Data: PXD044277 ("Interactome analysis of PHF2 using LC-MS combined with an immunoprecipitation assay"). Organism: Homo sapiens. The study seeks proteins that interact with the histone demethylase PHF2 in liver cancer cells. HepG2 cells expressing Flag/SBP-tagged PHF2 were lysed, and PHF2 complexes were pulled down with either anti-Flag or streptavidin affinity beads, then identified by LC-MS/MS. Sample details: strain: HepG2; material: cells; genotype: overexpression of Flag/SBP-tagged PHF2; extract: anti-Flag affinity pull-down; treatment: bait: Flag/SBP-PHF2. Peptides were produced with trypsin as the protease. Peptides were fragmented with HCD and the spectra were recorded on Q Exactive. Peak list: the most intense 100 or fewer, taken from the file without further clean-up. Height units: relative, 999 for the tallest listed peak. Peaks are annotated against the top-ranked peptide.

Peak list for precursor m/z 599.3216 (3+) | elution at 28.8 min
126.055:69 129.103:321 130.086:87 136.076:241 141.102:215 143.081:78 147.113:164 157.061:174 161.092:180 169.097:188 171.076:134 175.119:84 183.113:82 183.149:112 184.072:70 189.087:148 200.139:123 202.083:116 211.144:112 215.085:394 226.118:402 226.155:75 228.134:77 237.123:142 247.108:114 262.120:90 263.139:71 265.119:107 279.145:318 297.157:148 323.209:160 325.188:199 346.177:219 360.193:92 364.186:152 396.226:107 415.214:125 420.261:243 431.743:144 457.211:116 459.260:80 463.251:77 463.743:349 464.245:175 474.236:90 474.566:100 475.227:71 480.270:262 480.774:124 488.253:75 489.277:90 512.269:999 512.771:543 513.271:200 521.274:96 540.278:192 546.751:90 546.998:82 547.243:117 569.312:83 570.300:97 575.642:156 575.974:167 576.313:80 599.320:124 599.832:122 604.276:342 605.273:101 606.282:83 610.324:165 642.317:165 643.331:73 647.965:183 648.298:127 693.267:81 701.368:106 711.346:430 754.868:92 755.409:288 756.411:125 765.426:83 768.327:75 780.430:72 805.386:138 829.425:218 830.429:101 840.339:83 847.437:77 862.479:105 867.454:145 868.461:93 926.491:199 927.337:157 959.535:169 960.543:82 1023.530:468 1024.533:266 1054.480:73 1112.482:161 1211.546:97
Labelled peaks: nothing assigned
Shortlist: no confident match
Precursor neutral mass: 1794.943 Da